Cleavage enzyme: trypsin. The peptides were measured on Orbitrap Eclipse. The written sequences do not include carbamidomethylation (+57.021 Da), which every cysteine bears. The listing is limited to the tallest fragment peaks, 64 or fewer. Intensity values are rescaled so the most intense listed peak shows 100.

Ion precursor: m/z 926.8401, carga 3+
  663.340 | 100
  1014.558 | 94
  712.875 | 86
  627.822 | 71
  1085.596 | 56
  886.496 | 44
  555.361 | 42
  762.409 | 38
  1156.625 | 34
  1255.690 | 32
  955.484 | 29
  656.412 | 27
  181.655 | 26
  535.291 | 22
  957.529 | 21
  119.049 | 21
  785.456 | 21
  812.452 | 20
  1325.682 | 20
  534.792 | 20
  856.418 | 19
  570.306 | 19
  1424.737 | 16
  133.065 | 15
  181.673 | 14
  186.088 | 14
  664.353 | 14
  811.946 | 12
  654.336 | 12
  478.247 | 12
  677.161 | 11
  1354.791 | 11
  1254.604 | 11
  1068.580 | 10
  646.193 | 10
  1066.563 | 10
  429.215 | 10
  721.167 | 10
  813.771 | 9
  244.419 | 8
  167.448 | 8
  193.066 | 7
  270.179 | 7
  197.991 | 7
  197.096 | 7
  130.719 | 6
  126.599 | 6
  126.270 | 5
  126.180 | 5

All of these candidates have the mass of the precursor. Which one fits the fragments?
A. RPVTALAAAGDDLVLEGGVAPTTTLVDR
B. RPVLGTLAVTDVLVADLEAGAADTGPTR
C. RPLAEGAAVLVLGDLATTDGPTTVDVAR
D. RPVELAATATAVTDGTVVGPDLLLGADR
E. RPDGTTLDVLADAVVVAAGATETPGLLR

Answer: E

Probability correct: 0.99
Peak labels:
mz,ion
555.361,y5
656.412,y6
785.456,y7
886.496,y8
957.529,y9
1014.558,y10
1085.596,y11
1156.625,y12
1255.690,y13
1354.791,y14
856.418,b8
955.484,b9
478.247,b9^2+
1068.580,b10
534.792,b10^2+
570.306,b11^2+
627.822,b12^2+
1325.682,b13
663.340,b13^2+
1424.737,b14
712.875,b14^2+
762.409,b15^2+
811.946,b16^2+
654.336,b13-18^2+
535.291,b10^2+ isotope
812.452,b16^2+ isotope